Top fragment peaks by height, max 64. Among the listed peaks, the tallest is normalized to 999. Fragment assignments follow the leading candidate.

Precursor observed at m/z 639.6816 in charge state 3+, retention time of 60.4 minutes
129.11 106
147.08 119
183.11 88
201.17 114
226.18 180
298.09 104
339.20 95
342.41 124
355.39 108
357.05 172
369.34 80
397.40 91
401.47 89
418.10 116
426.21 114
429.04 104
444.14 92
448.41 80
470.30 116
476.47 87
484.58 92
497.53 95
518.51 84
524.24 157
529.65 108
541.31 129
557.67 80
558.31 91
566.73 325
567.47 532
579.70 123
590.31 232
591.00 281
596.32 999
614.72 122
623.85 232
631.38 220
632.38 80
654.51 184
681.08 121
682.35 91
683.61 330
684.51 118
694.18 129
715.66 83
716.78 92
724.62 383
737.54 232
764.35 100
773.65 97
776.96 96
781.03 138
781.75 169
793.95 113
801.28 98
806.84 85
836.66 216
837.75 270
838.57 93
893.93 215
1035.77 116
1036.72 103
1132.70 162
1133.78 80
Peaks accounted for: y1 +K (147.08), y7 (801.28), y7^2 (401.47), y9 +PH (1035.77), y9^2 (518.51), y10 +P (1132.70), y10^2 (566.73), y11^2 +L (623.85), y12^2 +D (681.08), y13^2 +S (724.62), y14^2 +I (781.03), y16^2 +PQ (893.93), y16^3 (596.32), b3 +MPQ (357.05), b4 +I (470.30), y1-H2O (129.11), y6-H2O (682.35), y12-H2O^3 (448.41), b3-H2O (339.20), a2 (201.17), y10 isotope (1133.78)
Top hit: MPQISDLPPHTQAQILK
Estimated probability: 0.99
Elemental formula: C85H141N23O25S | Calculated monoisotopic mass: 1916.0190 Da | Mass error: +2.1 ppm | Share of listed intensity explained: 39% | Backbone bonds with an ion: 9 of 16 | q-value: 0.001 | Species: Methylorubrum extorquens

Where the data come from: The specimen is from Methylorubrum extorquens PA1. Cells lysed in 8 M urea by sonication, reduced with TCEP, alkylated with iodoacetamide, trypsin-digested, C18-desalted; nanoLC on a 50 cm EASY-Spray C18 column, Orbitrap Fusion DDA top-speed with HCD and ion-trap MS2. The sample: strain: PA1; material: bacterial cells. The digest was prepared with trypsin. The instrument in this experiment was Orbitrap Fusion; ions were fragmented by HCD. Fragment m/z values are accurate only to about 0.5.